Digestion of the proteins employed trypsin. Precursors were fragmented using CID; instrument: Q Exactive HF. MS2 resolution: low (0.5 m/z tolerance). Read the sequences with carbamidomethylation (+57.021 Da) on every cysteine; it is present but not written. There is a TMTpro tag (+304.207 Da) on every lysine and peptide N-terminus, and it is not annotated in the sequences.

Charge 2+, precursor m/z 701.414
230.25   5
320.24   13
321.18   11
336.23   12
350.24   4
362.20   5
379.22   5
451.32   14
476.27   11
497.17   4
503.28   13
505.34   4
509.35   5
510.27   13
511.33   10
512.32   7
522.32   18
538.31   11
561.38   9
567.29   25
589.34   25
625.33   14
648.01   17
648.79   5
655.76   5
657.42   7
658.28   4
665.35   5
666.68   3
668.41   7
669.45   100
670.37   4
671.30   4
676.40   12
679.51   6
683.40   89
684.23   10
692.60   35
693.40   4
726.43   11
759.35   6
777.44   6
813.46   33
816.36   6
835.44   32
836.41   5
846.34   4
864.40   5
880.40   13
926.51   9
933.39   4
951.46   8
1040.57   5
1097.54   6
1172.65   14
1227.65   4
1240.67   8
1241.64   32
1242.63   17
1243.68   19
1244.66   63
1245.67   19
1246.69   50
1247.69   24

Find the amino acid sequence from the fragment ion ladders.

Since the precursor at m/z 701.414 has charge 2+, its neutral mass is 1400.813 Da.

y ladder, starting at 19.018 for water plus a proton, read from the C-terminus:
y1 451.32: +432.30 = K(+304.21)
y2 538.31: +86.99 = S
y3 625.33: +87.02 = S
y4 726.43: +101.10 = T
y5 813.46: +87.03 = S
y6 926.51: +113.05 = L/I
y7 1040.57: +114.06 = N
Going from the last y ion to the whole peptide (MH+): 361.25 = G with the terminal +304.21

Here is the b series, read from the N-terminus and starting from a proton (1.007):
b1 362.20: +361.19 = G with the terminal +304.21
b2 476.27: +114.07 = N
b3 589.34: +113.07 = L/I
b4 676.40: +87.06 = S
b5 777.44: +101.04 = T
b6 864.40: +86.96 = S
b7 951.46: +87.06 = S
Taking water and the last b ion from MH+ leaves 432.35 = K(+304.21)

Sequence matched: GNISTSSK (theoretical mass 1400.812 Da). Caveat: nothing in these steps tells L from I.

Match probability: 99%
Assigned peaks: 362.20 [b1], 451.32 [y1], 476.27 [b2], 538.31 [y2], 561.38 [a3], 589.34 [b3], 625.33 [y3], 676.40 [b4], 692.60 [parent-H2O^2], 726.43 [y4], 759.35 [b5-H2O], 777.44 [b5], 813.46 [y5], 864.40 [b6], 926.51 [y6], 951.46 [b7], 1040.57 [y7]